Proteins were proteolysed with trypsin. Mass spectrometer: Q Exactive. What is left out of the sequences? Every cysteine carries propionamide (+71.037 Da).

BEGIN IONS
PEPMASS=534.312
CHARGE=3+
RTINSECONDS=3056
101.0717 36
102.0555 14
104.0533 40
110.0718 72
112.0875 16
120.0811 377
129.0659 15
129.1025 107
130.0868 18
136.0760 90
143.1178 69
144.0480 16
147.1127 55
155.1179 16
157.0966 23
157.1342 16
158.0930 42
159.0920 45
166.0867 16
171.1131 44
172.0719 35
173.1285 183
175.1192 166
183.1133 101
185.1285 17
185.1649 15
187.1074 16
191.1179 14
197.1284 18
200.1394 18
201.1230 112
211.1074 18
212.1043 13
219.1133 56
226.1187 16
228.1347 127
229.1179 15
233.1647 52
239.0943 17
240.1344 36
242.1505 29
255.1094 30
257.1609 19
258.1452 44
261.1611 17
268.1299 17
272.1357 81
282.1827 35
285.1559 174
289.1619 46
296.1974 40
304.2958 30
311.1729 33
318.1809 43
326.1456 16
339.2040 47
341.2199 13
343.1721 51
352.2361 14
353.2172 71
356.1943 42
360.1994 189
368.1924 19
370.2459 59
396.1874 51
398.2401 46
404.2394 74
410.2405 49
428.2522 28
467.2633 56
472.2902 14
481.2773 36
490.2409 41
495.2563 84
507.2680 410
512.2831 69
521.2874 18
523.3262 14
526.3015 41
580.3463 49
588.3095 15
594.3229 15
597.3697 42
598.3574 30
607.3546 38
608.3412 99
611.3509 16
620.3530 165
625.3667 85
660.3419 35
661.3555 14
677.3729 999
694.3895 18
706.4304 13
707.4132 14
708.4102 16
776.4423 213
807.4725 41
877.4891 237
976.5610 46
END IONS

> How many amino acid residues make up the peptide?
It has 16 residues.

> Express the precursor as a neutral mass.
Mass (neutral) 1599.914 Da, computed as (m/z − 1.00728) × 3.

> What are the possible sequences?
INGIAGVVTVGLFANR (almost certain)

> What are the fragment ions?
677.3729 -> y6+ | 507.2680 -> y4+ | 120.0811 -> imm(F) | 877.4891 -> y8+ | 776.4423 -> y7+ | 360.1994 -> y3+ | 173.1285 -> internal VT-CO | 285.1559 -> b3+ | 175.1192 -> y1+ | 620.3530 -> y5+ | 228.1347 -> b2+ | 201.1230 -> internal VT | 129.1025 -> internal GV-CO | 183.1133 -> internal VT-H2O | 608.3412 -> b7-NH3+ | 625.3667 -> b7+ | 272.1357 -> y2-NH3+ | 143.1178 -> internal GI-CO | 370.2459 -> a4+ | 219.1133 -> internal FA | 233.1647 -> internal LF-CO | 343.1721 -> y3-NH3+ | 976.5610 -> y9+ | 289.1619 -> y2+ | 398.2401 -> b4+ | 171.1131 -> internal GI | 258.1452 -> internal TVG | 318.1809 -> internal GLF | 597.3697 -> a7+ | 356.1943 -> internal NGIA | 158.0930 -> y1-NH3+ | 526.3015 -> b6+ | 807.4725 -> b9-H2O+ | 490.2409 -> y4-NH3+ | 607.3546 -> b7-H2O+ | 101.0717 -> internal AG-CO | 240.1344 -> internal TVG-H2O | 660.3419 -> y6-NH3+ | 172.0719 -> internal NG | 242.1505 -> internal GIA | 157.0966 -> internal GV | 257.1609 -> a3+ | 200.1394 -> a2+ | 211.1074 -> b2-NH3+ | 185.1285 -> internal IA | 261.1611 -> internal LF | 268.1299 -> b3-NH3+ | 112.0875 -> imm(R-NH3) | 157.1342 -> internal IA-CO | 129.0659 -> internal AG | 707.4132 -> b8-NH3+ | 191.1179 -> internal FA-CO | 341.2199 -> internal IAGV | 706.4304 -> b8-H2O+

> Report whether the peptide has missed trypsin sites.
None were missed.

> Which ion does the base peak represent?
Peak m/z 677.3729 -> y6+: the last 6 residues (GLFANR), charge 1+.

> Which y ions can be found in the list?
y1, y2, y3, y4, y5, y6, y7, y8 and y9.